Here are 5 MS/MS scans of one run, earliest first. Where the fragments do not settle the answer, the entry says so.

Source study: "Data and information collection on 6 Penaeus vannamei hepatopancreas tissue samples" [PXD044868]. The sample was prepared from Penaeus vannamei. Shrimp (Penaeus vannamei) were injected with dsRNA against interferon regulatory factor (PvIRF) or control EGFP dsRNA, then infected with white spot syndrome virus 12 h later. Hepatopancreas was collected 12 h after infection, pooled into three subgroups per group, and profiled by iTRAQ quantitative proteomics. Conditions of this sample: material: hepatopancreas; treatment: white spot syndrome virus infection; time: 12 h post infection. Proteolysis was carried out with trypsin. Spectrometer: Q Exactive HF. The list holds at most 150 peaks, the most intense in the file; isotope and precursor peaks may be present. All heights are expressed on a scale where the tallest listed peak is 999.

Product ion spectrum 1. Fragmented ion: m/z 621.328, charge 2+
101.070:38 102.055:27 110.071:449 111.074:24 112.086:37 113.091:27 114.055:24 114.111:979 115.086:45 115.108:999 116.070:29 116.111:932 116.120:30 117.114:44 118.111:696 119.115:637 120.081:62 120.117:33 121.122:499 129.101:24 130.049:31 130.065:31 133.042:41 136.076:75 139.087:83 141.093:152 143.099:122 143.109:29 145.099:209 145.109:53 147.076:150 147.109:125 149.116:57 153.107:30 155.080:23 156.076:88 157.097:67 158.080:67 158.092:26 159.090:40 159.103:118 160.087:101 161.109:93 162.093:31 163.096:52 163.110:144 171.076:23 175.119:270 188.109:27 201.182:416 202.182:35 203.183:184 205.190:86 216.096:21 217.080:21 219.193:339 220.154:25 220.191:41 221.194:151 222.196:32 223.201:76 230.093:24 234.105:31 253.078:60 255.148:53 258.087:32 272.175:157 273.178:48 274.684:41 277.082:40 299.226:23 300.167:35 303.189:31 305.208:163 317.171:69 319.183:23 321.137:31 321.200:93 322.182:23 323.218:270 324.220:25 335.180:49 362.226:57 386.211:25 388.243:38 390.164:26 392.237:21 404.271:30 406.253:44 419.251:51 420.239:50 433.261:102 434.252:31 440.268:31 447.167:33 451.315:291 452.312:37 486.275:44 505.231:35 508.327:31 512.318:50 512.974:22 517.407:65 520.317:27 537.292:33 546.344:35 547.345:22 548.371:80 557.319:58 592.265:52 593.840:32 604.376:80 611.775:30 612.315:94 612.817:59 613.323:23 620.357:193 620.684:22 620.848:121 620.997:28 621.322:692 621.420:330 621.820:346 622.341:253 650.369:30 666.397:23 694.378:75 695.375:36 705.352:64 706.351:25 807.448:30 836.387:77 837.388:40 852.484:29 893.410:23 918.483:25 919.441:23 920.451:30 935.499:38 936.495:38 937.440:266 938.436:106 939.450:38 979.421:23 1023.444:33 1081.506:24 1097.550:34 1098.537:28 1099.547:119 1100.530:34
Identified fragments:
imm E 102.055
imm R-NH3 112.086
reporter ion 114.111
reporter ion 115.108
reporter ion 116.111
reporter ion 116.120
reporter ion 117.114
reporter ion 118.111
reporter ion 119.115
reporter ion 120.117
reporter ion 121.122
y1-NH3 158.092
y1 175.119
y4-NH3++ 216.096
tag ion 305.208
b1 406.253
y5 505.231
b2 537.292
y6 592.265
parent-H2O++ 612.315
parent-H2O++ 13C 612.817
parent-H2O++ 13C2 613.323
parent++ 621.322
parent++ 13C 621.820
b3 650.369
y7 705.352
y7 13C 706.351
y8 836.387
y8 13C 837.388
First choice: (+304.21)-TMLSGGSER
Certainty: 0.75
Neutral mass: 1240.641 Da

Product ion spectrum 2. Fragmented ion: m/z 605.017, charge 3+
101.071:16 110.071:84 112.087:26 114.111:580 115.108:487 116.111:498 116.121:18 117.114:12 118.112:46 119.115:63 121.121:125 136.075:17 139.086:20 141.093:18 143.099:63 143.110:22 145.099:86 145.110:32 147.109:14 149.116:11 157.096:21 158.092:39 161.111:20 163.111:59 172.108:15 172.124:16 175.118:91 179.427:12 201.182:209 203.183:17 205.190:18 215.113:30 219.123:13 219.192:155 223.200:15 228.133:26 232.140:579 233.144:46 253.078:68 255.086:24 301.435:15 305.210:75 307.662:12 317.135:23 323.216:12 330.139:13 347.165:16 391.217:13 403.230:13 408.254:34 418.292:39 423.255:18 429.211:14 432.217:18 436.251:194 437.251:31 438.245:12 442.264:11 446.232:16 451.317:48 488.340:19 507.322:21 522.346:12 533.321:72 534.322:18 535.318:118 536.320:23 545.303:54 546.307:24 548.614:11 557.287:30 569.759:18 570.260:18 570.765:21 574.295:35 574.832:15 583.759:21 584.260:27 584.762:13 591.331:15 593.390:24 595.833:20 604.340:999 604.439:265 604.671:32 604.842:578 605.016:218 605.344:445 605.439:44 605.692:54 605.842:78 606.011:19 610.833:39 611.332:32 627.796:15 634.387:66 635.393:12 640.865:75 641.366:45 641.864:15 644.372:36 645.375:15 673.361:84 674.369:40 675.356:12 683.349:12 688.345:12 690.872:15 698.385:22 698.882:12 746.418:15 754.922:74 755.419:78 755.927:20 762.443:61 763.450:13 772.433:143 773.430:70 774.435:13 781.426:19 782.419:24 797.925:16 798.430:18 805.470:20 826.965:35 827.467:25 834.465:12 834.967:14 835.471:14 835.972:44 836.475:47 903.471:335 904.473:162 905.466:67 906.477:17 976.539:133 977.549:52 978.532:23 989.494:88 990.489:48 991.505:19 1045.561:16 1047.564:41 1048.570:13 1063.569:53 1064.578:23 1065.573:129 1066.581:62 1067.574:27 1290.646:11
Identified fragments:
imm R-NH3 112.087
reporter ion 114.111
reporter ion 115.108
reporter ion 116.111
reporter ion 116.121
reporter ion 117.114
reporter ion 118.112
reporter ion 119.115
reporter ion 121.121
imm Y 136.075
tag ion 305.210
b1 418.292
b5++ 423.255
y1 451.317
b2 533.321
b2 13C 534.322
y8++ 591.331
y3 593.390
parent+++ 605.016
parent+++ 13C 605.344
b8++ 610.833
b8++ 13C 611.332
y9++ 640.865
y9++ 13C 641.366
y9++ 13C2 641.864
b10-NH3++ 673.361
y10++ 698.385
y10++ 13C 698.882
y5 805.470
First choice: (+304.21)-IDVGRYPDAAK(+304.21)
Certainty: 0.90
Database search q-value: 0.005
Neutral mass: 1812.029 Da

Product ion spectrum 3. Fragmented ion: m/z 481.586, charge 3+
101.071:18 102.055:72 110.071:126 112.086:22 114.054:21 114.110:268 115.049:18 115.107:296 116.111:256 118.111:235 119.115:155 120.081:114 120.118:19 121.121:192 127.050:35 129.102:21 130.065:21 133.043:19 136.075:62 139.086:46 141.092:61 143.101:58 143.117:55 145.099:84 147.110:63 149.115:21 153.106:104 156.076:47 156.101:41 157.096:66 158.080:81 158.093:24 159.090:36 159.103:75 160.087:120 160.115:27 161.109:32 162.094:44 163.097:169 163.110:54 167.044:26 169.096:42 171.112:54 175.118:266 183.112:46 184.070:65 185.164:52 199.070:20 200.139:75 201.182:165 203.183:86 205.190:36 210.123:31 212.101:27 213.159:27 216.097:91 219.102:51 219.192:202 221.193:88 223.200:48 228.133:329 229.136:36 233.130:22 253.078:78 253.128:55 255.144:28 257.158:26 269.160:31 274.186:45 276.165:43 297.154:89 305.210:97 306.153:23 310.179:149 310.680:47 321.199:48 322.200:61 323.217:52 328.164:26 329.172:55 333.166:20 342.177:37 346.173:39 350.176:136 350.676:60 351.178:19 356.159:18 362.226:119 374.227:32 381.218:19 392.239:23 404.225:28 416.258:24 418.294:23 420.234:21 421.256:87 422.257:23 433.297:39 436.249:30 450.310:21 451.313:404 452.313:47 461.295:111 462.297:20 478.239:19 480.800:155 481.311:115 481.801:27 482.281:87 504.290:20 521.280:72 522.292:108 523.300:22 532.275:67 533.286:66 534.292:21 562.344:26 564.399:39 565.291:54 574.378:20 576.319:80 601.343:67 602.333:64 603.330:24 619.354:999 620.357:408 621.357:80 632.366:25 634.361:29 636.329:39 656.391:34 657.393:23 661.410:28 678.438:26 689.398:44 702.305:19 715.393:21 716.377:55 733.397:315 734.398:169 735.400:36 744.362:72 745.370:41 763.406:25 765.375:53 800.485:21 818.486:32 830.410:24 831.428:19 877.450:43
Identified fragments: no ion series assigned
First choice: not identified
Neutral mass: 1441.736 Da

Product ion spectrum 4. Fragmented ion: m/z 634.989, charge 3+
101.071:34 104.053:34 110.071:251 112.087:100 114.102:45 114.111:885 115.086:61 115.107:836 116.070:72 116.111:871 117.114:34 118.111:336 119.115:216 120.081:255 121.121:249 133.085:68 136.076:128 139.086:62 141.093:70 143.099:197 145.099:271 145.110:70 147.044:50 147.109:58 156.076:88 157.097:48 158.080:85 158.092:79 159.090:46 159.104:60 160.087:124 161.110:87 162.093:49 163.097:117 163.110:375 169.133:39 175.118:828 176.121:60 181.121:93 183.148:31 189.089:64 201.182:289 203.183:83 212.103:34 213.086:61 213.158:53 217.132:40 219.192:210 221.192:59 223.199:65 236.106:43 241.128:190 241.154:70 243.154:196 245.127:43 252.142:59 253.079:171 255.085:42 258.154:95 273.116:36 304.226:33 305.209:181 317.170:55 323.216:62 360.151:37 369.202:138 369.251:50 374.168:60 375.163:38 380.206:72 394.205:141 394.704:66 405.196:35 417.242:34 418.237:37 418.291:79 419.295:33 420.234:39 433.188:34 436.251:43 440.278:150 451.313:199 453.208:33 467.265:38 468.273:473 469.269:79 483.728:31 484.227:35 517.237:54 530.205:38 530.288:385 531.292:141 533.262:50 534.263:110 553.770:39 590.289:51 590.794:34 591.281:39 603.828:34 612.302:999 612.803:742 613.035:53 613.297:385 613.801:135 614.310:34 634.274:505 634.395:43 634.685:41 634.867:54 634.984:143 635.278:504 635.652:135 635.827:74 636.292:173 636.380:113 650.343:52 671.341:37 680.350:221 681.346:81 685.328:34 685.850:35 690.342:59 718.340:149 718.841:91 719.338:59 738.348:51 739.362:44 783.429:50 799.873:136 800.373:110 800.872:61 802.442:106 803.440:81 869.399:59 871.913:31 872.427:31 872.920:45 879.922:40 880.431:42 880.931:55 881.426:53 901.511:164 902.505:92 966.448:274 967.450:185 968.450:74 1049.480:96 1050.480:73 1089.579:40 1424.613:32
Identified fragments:
imm M 104.053
imm R-NH3 112.087
reporter ion 114.102
reporter ion 114.111
reporter ion 115.107
reporter ion 116.111
reporter ion 117.114
reporter ion 118.111
reporter ion 119.115
reporter ion 121.121
imm Y 136.076
y1-NH3 158.092
y1 175.118
y1 13C 176.121
y2-NH3 273.116
tag ion 305.209
internal PFD 360.151
internal PMGF 433.188
a1 440.278
b1 468.273
y8++ 483.728
y8++ 13C 484.227
y4-NH3 517.237
y4 534.263
y10++ 612.302
y10++ 13C 612.803
parent+++ 634.984
b3 680.350
y12++ 718.340
y12++ 13C 718.841
y12++ 13C2 719.338
y6 738.348
y7 869.399
y8 966.448
y8 13C 967.450
y8 13C2 968.450
First choice: (+304.21)-YPDTRPMGFPFDR
Certainty: 0.85
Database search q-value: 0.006
Neutral mass: 1901.945 Da

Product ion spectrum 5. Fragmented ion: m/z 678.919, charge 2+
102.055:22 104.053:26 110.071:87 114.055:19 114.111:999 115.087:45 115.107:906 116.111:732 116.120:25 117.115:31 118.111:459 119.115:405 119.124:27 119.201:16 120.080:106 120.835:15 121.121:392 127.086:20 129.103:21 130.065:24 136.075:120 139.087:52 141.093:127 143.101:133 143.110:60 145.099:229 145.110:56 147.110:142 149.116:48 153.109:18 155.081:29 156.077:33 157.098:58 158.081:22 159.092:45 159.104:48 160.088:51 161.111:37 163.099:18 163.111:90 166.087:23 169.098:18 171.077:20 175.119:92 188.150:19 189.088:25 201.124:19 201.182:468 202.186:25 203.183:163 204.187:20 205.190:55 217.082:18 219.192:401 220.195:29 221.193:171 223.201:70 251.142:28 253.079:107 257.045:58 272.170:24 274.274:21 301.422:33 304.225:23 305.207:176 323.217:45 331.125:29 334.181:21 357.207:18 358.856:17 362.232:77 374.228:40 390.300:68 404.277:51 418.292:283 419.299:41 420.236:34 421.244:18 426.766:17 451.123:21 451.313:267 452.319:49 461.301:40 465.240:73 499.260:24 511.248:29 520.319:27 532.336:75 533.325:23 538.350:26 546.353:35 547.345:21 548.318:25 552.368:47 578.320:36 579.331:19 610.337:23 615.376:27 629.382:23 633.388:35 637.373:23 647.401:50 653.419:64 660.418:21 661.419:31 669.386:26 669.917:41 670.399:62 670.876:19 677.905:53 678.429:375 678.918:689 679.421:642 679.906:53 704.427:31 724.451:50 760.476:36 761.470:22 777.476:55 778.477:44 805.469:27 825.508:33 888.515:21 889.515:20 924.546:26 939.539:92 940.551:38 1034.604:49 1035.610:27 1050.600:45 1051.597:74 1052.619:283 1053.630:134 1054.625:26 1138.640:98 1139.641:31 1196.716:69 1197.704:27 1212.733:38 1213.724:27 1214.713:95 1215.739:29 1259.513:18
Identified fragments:
reporter ion 114.111
reporter ion 115.107
reporter ion 116.111
reporter ion 116.120
reporter ion 117.115
reporter ion 118.111
reporter ion 119.115
reporter ion 121.121
a1 390.300
b1 418.292
b1 13C 419.299
y1 451.313
y1 13C 452.319
b2 532.336
y2 552.368
b3-H2O 615.376
b3 633.388
y3 653.419
parent-H2O++ 669.917
parent-NH3++ 670.399
parent++ 678.918
parent++ 13C 679.421
b4 704.427
y4 724.451
a5 777.476
a5 13C 778.477
b5 805.469
y5 825.508
b6-H2O 888.515
b6-H2O 13C 889.515
y6 939.539
y6 13C 940.551
First choice: (+304.21)-LNTATTK(+304.21)
Certainty: 0.80
Neutral mass: 1355.823 Da